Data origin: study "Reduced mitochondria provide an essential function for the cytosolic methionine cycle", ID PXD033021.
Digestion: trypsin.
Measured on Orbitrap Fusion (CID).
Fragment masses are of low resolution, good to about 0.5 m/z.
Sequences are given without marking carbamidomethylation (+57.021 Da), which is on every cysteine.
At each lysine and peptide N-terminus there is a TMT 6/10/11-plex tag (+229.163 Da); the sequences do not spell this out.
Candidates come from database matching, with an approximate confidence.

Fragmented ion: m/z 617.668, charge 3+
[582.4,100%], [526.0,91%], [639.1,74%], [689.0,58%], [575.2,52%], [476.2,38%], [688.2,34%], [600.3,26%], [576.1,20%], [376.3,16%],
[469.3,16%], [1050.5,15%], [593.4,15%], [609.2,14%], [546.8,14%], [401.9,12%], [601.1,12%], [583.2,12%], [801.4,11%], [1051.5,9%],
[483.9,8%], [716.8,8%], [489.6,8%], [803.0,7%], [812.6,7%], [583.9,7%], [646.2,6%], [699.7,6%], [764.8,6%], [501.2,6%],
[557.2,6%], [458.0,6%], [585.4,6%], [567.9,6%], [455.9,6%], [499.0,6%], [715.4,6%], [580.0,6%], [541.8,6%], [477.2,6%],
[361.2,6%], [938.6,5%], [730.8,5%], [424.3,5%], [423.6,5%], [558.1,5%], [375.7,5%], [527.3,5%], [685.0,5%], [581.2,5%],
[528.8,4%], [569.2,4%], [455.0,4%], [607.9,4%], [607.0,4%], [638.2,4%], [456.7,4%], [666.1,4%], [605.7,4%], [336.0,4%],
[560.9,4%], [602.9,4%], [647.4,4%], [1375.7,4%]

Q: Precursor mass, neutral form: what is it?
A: A neutral mass of 1849.982 Da follows from (m/z − 1.00728) × 3.

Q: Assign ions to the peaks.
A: y3 +EGR (361.2) | y4 +D (476.2) | y5 +V (575.2) | y6 +L (688.2) | y7 +I (801.4) | b3 +SAL (501.2) | b6^2 +ECF (469.3) | b7 +L (1050.5) | b7^2 (526.0) | b8^2 +I (582.4) | b9^2 +L (639.1) | b10 +V (1375.7) | y5-H2O (557.2) | y4 iso1 (477.2) | y5 iso1 (576.1) | b7 iso1 (1051.5)

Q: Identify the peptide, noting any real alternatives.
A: SALECFLILVDEGR - 99%

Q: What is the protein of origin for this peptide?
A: Vacuolar protein 8 (PAPYR_2405, A0ABQ8UQA5), residues 3626 to 3639.

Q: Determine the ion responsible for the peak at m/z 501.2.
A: Identity of m/z 501.2: b3 - the first 3 residues (SAL), charge 1+.